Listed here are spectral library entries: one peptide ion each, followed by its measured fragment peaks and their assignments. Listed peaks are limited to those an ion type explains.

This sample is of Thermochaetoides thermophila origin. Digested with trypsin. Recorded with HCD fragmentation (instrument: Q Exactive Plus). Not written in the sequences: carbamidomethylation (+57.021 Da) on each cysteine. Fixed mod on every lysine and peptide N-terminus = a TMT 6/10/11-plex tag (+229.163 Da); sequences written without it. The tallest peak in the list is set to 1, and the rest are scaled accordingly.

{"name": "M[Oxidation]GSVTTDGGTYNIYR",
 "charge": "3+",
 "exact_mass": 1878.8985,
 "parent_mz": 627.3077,
 "mass": [1159.537, 1141.525, 1058.489, 1040.478, 943.462, 925.452, 886.440, 873.451, 829.419, 728.372, 721.375, 703.364, 657.376, 620.326, 592.331, 565.308, 556.329, 521.258, 503.249, 457.260, 451.265, 338.181, 230.170, 217.081, 175.118, 136.075],
 "h": [0.25, 0.14, 0.53, 0.23, 1.00, 0.26, 0.40, 0.14, 0.31, 0.78, 0.43, 0.28, 0.21, 1.00, 0.20, 0.54, 0.33, 0.71, 0.13, 0.21, 0.19, 0.31, 0.20, 0.12, 0.30, 0.27],
 "ann": ["y10", "y10-H2O", "y9", "y9-H2O", "y8", "y8-H2O", "y7", "b7-CH4SO", "y6", "y5", "b5", "b5-H2O", "b5-CH4SO", "b4", "a4", "y4", "b4-CH4SO", "b3", "b3-H2O", "b3-CH4SO", "y3", "y2", "intact tag", "int. TD", "y1", "Y immonium"]}
Match probability: 99%

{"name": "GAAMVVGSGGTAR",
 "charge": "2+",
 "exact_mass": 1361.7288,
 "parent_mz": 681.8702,
 "mass": [1188.615, 1117.581, 1076.546, 1016.534, 1005.513, 934.474, 902.492, 815.464, 803.436, 758.441, 704.367, 672.865, 659.374, 605.297, 560.305, 429.265, 358.227, 330.233, 287.191, 230.170, 175.118],
 "h": [0.24, 0.20, 0.26, 0.23, 0.56, 0.44, 0.19, 0.25, 0.41, 0.69, 0.50, 0.52, 1.00, 0.42, 0.83, 0.49, 0.36, 0.24, 0.23, 0.86, 0.56],
 "ann": ["b12", "b11", "y12", "b10", "y11", "y10", "b8", "b7", "y9", "b6", "y8", "p-H2O++", "b5", "y7", "b4", "b3", "b2", "a2", "b1", "intact tag", "y1"]}
Match probability: 99%

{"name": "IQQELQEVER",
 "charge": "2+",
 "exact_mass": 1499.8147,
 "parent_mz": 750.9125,
 "mass": [1326.699, 1197.667, 1158.564, 1141.550, 1098.598, 1030.516, 969.556, 902.459, 841.496, 773.414, 742.402, 741.906, 728.414, 599.371, 471.312, 403.229, 371.191, 343.253, 315.259, 243.133, 242.149, 230.170, 225.123, 175.119],
 "h": [0.34, 0.20, 0.72, 0.20, 0.56, 0.32, 0.31, 0.19, 0.47, 0.35, 0.60, 0.25, 0.72, 0.20, 0.29, 0.30, 0.32, 0.58, 0.41, 0.24, 0.42, 1.00, 0.55, 0.69],
 "ann": ["b9", "b8", "y9", "y9-NH3", "b7", "y8", "b6", "y7", "b5", "y6", "p-NH3++", "p-H2O++", "b4", "b3", "b2", "y3", "int. QEL", "b1", "a1", "int. EL", "int. LQ", "intact tag", "int. EL-H2O", "y1"]}
Match probability: 99%